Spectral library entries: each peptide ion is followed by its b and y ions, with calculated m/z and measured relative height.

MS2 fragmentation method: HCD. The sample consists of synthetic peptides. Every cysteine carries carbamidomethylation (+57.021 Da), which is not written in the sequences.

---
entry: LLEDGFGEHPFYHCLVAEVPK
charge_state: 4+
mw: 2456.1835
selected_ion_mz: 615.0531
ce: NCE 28
moz: [147.113, 227.175, 244.166, 343.234, 356.218, 458.252, 471.245, 487.252, 526.781, 543.314, 568.249, 594.959, 608.313, 642.382, 643.982, 662.989, 681.847, 701.332, 730.374, 738.682, 744.346, 755.466, 782.040, 798.903, 863.424, 891.935, 915.497, 965.469, 993.980, 1051.494]
intensity: [4, 39, 26, 4, 3, 2, 1, 1, 4, 4, 1, 6, 1, 6, 3, 20, 1, 29, 15, 63, 100, 4, 29, 6, 2, 9, 5, 2, 4, 5]
label: ["y(1)", "b(2)", "y(2)", "y(3)", "b(3)", "y(8)^2", "b(4)", "y(12)^3", "y(9)^2", "y(5)", "b(14)^3", "y(15)^3", "y(10)^2", "y(6)", "y(16)^3", "y(17)^3", "y(11)^2", "y(18)^3", "y(12)^2", "b(19)^3", "y(19)^3", "y(7)", "y(20)^3", "y(13)^2", "y(14)^2", "y(15)^2", "y(8)", "y(16)^2", "y(17)^2", "y(18)^2"]

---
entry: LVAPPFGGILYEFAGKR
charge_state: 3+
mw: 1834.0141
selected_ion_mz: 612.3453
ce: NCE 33
moz: [175.119, 213.160, 216.140, 284.197, 289.674, 303.214, 354.195, 360.235, 381.250, 431.272, 435.727, 492.269, 578.341, 605.833, 679.367, 682.392, 707.383, 727.893, 776.420, 811.938, 870.447, 983.531, 1096.615, 1153.636, 1210.658, 1357.726, 1454.779]
intensity: [13, 62, 2, 14, 4, 1, 2, 8, 2, 9, 4, 3, 12, 7, 9, 10, 9, 52, 100, 23, 9, 12, 2, 2, 4, 3, 11]
label: ["y(1)", "b(2)", "y(4)^2", "b(3)", "y(5)^2", "y(2)", "y(6)^2", "y(3)", "b(4)", "y(4)", "y(7)^2", "y(8)^2", "y(5)", "y(11)^2", "y(12)^2", "b(7)", "y(6)", "y(13)^2", "y(14)^2", "y(15)^2", "y(7)", "y(8)", "y(9)", "y(10)", "y(11)", "y(12)", "y(13)"]

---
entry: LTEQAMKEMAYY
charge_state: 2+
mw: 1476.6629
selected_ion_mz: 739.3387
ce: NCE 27
moz: [182.081, 215.139, 344.182, 345.145, 466.231, 472.240, 543.277, 567.270, 648.802, 674.318, 804.360, 931.455, 935.400, 1006.437, 1062.496, 1133.533, 1263.538, 1296.596]
intensity: [76, 20, 4, 76, 6, 9, 16, 10, 5, 19, 12, 21, 22, 19, 25, 100, 11, 12]
label: ["y(1)", "b(2)", "b(3)", "y(2)", "b(8)^2", "b(4)", "b(5)", "b(10)^2", "b(11)^2", "b(6)", "y(6)", "b(8)", "y(7)", "y(8)", "b(9)", "b(10)", "y(10)", "b(11)"]

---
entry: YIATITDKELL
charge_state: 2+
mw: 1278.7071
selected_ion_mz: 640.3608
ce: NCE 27
moz: [132.102, 245.186, 277.155, 348.192, 416.245, 449.239, 466.769, 502.324, 518.271, 558.829, 562.324, 574.814, 617.350, 663.371, 718.398, 778.398, 831.482, 906.493, 932.530, 1003.567, 1035.536, 1116.651, 1148.620]
intensity: [15, 10, 69, 21, 2, 14, 1, 6, 9, 1, 3, 4, 11, 1, 44, 1, 24, 3, 32, 100, 39, 4, 18]
label: ["y(1)", "y(2)", "b(2)", "b(3)", "y(7)^2", "b(4)", "y(8)^2", "y(4)", "b(9)^2", "y(10)^2", "b(5)", "b(10)^2", "y(5)", "b(6)", "y(6)", "b(7)", "y(7)", "b(8)", "y(8)", "y(9)", "b(9)", "y(10)", "b(10)"]

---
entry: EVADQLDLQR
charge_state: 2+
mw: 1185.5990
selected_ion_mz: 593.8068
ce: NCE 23
moz: [175.119, 229.118, 300.155, 303.178, 386.719, 415.182, 416.262, 444.233, 479.751, 529.285, 531.289, 543.241, 644.373, 656.325, 771.352, 772.431, 884.436, 887.458, 958.495, 1012.495, 1057.564]
intensity: [20, 42, 10, 23, 10, 7, 27, 14, 33, 8, 86, 10, 72, 9, 3, 34, 2, 45, 100, 2, 1]
label: ["y(1)", "b(2)", "b(3)", "y(2)", "y(6)^2", "b(4)", "y(3)", "y(7)^2", "y(8)^2", "y(9)^2", "y(4)", "b(5)", "y(5)", "b(6)", "b(7)", "y(6)", "b(8)", "y(7)", "y(8)", "b(9)", "y(9)"]

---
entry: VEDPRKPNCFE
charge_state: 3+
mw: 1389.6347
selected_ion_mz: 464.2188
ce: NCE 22
moz: [148.060, 229.118, 295.129, 344.145, 468.749, 524.256, 548.764, 581.769, 622.298, 646.290, 666.255, 794.350]
intensity: [2, 8, 1, 25, 1, 100, 1, 15, 3, 26, 1, 1]
label: ["y(1)", "b(2)", "y(2)", "b(3)", "b(8)^2", "y(8)^2", "b(9)^2", "y(9)^2", "b(10)^2", "y(10)^2", "y(5)", "y(6)"]

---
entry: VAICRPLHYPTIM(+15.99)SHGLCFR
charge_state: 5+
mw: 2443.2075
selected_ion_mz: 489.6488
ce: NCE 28
moz: [171.113, 175.119, 284.197, 322.187, 395.195, 438.711, 445.550, 474.266, 482.218, 499.904, 512.229, 545.590, 555.797, 568.771, 583.285, 595.302, 604.324, 652.324, 667.821, 711.390, 721.013, 749.352, 810.465, 876.414, 1023.450]
intensity: [21, 6, 13, 2, 4, 4, 39, 22, 5, 7, 9, 4, 3, 10, 17, 4, 4, 19, 100, 8, 14, 18, 4, 5, 3]
label: ["b(2)", "y(1)", "b(3)", "y(2)", "y(6)^2", "y(7)^2", "y(11)^3", "b(8)^2", "y(3)", "y(12)^3", "y(8)^2", "y(13)^3", "b(9)^2", "y(9)^2", "y(14)^3", "y(4)", "b(10)^2", "y(5)", "y(11)^2", "b(12)^2", "y(17)^3", "y(12)^2", "b(7)", "y(7)", "y(8)"]

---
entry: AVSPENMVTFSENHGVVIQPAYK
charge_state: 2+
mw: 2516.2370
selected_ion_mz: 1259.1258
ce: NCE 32
moz: [147.113, 171.113, 258.145, 310.176, 355.198, 381.213, 478.266, 484.240, 598.283, 606.325, 719.409, 721.375, 729.324, 772.346, 794.910, 800.857, 818.477, 828.392, 845.433, 850.391, 894.968, 899.925, 917.545, 929.440, 956.467, 960.488, 974.567, 1017.509, 1020.496, 1076.508, 1082.031, 1111.626, 1130.557, 1163.540, 1174.073, 1223.607, 1225.669, 1354.711, 1441.743, 1543.685, 1588.812, 1600.706, 1689.859, 1699.774, 1788.928, 1798.843, 1911.927, 1919.968]
intensity: [3, 6, 4, 20, 1, 5, 100, 2, 3, 12, 12, 1, 11, 1, 1, 1, 11, 6, 3, 1, 2, 1, 2, 2, 1, 2, 11, 3, 1, 1, 1, 7, 12, 1, 7, 1, 5, 3, 10, 3, 7, 2, 14, 3, 6, 3, 3, 1]
label: ["y(1)", "b(2)", "b(3)", "y(2)", "b(4)", "y(3)", "y(4)", "b(5)", "b(6)", "y(5)", "y(6)", "y(13)^2", "b(7)", "b(14)^2", "y(14)^2", "b(15)^2", "y(7)", "b(8)", "y(15)^2", "b(16)^2", "y(16)^2", "b(17)^2", "y(8)", "b(9)", "b(18)^2", "y(17)^2", "y(9)", "y(18)^2", "b(19)^2", "b(10)", "y(19)^2", "y(10)", "y(20)^2", "b(11)", "y(21)^2", "y(22)^2", "y(11)", "y(12)", "y(13)", "b(14)", "y(14)", "b(15)", "y(15)", "b(16)", "y(16)", "b(17)", "b(18)", "y(17)"]

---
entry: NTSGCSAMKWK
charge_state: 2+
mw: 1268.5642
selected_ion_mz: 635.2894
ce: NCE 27
moz: [147.113, 216.098, 303.130, 333.192, 461.287, 484.228, 527.744, 578.268, 592.328, 663.365, 750.397, 809.292, 910.427, 937.387, 967.449, 1054.481, 1123.466]
intensity: [21, 64, 4, 33, 13, 6, 52, 45, 9, 10, 20, 5, 16, 6, 55, 100, 15]
label: ["y(1)", "b(2)", "b(3)", "y(2)", "y(3)", "y(8)^2", "y(9)^2", "y(10)^2", "y(4)", "y(5)", "y(6)", "b(8)", "y(7)", "b(9)", "y(8)", "y(9)", "b(10)"]